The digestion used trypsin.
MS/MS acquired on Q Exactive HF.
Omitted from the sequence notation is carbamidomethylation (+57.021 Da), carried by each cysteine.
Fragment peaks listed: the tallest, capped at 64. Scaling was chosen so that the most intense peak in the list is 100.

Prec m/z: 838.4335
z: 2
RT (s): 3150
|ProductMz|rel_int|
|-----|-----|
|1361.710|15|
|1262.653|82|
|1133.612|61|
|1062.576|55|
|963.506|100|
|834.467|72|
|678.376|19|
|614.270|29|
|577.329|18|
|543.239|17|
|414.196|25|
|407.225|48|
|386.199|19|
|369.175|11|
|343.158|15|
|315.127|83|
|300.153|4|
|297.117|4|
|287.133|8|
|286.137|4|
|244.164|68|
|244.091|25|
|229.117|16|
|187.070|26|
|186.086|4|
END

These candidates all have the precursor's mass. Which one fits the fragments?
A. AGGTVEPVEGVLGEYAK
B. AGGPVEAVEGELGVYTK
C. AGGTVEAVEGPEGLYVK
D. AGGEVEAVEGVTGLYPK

Option D, AGGEVEAVEGVTGLYPK. Matched ions (b and y): 3 for A, 1 for B, 3 for C and 15 for D.

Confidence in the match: 99%
Annotation:
186.09 → b3
187.07 → internal-GE
229.12 → internal-EV
244.09 → internal-GGE
244.16 → y2
286.14 → internal-GEV
287.13 → a4
297.12 → b4-H2O
300.15 → internal-VEA
315.13 → b4
343.16 → internal-GGEV
386.20 → a5
407.23 → y3
414.20 → b5
543.24 → b6
577.33 → y5
614.27 → b7
678.38 → y6
834.47 → y8
963.51 → y9
1062.58 → y10
1133.61 → y11
1262.65 → y12
1361.71 → y13